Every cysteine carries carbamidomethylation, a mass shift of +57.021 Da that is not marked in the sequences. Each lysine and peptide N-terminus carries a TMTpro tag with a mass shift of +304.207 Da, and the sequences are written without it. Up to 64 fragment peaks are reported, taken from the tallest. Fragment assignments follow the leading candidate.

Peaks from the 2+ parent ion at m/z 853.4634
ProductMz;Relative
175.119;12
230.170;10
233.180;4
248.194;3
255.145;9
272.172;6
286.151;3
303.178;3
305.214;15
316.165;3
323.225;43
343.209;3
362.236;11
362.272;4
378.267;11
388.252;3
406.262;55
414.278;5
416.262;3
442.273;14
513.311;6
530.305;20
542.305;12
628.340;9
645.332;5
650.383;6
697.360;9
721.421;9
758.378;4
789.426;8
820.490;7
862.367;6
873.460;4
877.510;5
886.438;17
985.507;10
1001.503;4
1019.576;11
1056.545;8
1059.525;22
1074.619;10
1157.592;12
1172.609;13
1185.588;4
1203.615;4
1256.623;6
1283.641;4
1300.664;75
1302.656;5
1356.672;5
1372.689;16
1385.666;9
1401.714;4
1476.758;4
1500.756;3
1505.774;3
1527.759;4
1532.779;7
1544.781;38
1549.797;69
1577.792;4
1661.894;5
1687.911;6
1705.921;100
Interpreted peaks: [(175.119, "y1 +R"), (272.172, "y2 +P"), (343.209, "y3 +A"), (542.305, "y5 +AQ"), (758.378, "y7 +SE"), (886.438, "y9 +GA"), (985.507, "y10 +V"), (1056.545, "y11 +A"), (1203.615, "y12 +F"), (1300.664, "y13 +P"), (406.262, "b1 +T"), (650.383, "b3 +PF"), (721.421, "b4 +A"), (820.490, "b5 +V"), (877.510, "b6 +G"), (255.145, "y2-NH3"), (1283.641, "y13-NH3"), (378.267, "a1"), (1705.921, "p"), (316.165, "int. PFA"), (305.214, "intact tag")]
Plausible peptides: {"TPFAVGASEAQAPR": "almost certain"}
Precursor error: +0.2 ppm
Intensity explained: 46%
Cleavages seen: 11 of 13
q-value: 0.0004
Organism: Python bivittatus
Order not fixed by the main ion series: S8-E9, A10-Q11

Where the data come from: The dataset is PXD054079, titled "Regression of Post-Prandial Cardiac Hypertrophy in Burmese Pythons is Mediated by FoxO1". Species of origin: Python bivittatus. Sample details: material: heart ventricle tissue; mixed: pooled feeding timepoints (TMT multiplex). Protein cleavage by trypsin. Measurements were performed with Q Exactive HF-X as the instrument. Where isotope peaks gave a fragment's charge, it was converted to its singly charged m/z.